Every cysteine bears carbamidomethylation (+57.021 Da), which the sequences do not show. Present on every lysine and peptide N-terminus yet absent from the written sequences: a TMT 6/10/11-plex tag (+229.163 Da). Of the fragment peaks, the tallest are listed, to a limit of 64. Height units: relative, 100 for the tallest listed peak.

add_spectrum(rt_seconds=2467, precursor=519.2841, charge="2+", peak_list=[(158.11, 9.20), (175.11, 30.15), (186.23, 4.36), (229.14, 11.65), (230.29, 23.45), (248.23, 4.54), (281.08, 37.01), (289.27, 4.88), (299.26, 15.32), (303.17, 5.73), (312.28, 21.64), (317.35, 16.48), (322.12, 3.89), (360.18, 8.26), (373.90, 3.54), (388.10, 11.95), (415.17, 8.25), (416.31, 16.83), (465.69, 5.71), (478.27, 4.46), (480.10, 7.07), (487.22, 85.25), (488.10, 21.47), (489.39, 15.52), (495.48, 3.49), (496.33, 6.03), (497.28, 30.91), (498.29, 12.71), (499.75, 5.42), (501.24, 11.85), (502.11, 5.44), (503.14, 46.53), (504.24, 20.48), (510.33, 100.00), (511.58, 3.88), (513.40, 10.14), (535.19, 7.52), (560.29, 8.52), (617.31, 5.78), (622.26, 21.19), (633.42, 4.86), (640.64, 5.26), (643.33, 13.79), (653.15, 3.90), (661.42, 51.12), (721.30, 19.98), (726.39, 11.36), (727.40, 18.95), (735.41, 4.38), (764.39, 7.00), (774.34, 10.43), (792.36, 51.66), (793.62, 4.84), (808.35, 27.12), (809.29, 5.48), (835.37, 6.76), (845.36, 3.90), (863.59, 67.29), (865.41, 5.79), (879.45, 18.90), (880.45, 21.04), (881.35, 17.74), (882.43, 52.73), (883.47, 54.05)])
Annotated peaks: 175.11 = y1 +R; 478.27 = y4 +TMA; 535.19 = y5 +G; 622.26 = y6 +S; 721.30 = y7 +V; 317.35 = b1 +S; 416.31 = b2 +V; 503.14 = b3 +S; 560.29 = b4 +G; 661.42 = b5 +T; 792.36 = b6 +M; 863.59 = b7 +A; 158.11 = y1-NH3; 229.14 = y2-NH3; 360.18 = y3-NH3; 643.33 = b5-H2O; 774.34 = b6-H2O; 845.36 = b7-H2O; 289.27 = a1; 388.10 = a2; 633.42 = a5; 764.39 = a6; 510.33 = prec-H2O++; 504.24 = b3 isotope
ID: SVSGTMAR (prob. 99%)
Modified residues: only the fixed ones
Monoisotopic mass: 1036.5538 Da
Share of listed intensity explained: 47%
Observed mass: 1036.554 Da
Order not shown by the fragments: none

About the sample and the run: Sample source (organism): Paratrimastix pyriformis. Sample conditions: material: cells; tmt channels: differential centrifugation subcellular fractions (LOPIT). The digesting enzyme was trypsin. The measurements used Orbitrap Fusion as the mass spectrometer and CID for fragmentation. Fragment masses are of low resolution, good to about 0.5 m/z.